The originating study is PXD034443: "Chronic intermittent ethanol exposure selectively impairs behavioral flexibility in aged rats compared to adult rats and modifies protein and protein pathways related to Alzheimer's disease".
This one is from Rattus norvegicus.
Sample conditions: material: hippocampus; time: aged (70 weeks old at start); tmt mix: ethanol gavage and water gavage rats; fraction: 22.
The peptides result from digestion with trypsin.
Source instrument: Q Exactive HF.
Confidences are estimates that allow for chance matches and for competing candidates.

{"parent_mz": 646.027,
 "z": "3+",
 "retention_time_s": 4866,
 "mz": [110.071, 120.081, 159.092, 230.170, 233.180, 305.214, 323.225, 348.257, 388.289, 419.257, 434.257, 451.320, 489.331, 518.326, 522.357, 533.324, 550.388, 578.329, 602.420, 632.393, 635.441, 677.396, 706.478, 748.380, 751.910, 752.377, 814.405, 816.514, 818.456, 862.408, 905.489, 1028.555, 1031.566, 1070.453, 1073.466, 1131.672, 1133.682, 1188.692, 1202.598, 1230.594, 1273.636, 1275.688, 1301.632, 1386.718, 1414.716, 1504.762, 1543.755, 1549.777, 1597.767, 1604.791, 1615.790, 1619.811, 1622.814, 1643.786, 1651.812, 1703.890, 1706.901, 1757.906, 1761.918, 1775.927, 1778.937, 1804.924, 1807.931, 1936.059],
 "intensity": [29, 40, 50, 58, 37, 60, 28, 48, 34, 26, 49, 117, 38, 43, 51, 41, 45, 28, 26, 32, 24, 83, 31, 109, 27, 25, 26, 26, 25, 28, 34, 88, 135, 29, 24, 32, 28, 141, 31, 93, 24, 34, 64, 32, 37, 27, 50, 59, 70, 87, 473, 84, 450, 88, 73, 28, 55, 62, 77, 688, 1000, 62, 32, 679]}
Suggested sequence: [+304.2071]-EQADFAIEALAK[+304.2071] and a sodium ion in place of a proton (+21.982 Da), position not fixed by the fragments
ID confidence: very low
Not ruled out: [+304.2071]-EQADFALEALAK[+304.2071] with a sodium ion in place of a proton (+21.982 Da); the site is not settled (very low)
Annotation (top candidate): [(1936.059, "parent"), (1188.692, "y8"), (451.320, "y1"), (748.380, "b4"), (1230.594, "b8"), (1301.632, "b9"), (305.214, "intact tag"), (522.357, "y2"), (434.257, "b1"), (120.081, "immonium F"), (1414.716, "b10"), (1386.718, "a10"), (1202.598, "a8"), (706.478, "y4"), (751.910, "y11++"), (635.441, "y3"), (1273.636, "a9")]